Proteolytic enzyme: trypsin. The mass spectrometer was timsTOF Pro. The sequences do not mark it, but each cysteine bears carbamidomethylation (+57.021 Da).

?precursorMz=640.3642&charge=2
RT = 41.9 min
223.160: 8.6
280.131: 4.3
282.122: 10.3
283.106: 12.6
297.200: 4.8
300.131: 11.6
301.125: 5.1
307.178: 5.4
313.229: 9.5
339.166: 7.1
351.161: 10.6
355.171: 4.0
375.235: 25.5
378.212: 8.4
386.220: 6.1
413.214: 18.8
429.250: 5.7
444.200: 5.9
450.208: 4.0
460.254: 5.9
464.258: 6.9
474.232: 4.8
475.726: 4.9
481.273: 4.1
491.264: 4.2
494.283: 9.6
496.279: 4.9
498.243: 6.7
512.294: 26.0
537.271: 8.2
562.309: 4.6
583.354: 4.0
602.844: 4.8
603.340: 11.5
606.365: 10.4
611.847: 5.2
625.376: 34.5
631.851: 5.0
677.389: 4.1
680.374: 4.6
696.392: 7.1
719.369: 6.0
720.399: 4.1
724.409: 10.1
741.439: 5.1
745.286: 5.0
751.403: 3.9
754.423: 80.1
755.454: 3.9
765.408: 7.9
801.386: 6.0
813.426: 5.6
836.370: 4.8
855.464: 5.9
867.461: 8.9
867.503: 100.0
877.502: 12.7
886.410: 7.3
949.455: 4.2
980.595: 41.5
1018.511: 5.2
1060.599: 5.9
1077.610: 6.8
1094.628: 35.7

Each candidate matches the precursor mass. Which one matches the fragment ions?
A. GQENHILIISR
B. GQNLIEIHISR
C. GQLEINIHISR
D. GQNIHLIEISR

B
Matches (b and y ions) = 3 for A, 10 for B, 5 for C and 7 for D.

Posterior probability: 0.99
Explained peaks:
375.235,y3
512.294,y4
625.376,y5
754.423,y6
867.503,y7
980.595,y8
1094.628,y9
611.847,y10(2+)
300.131,b3
413.214,b4
494.283,y4-18
1077.610,y9-17
602.844,y10-18(2+)
603.340,y10-17(2+)
282.122,b3-18
283.106,b3-17
751.403,b7-17
631.851,precursor-17(2+)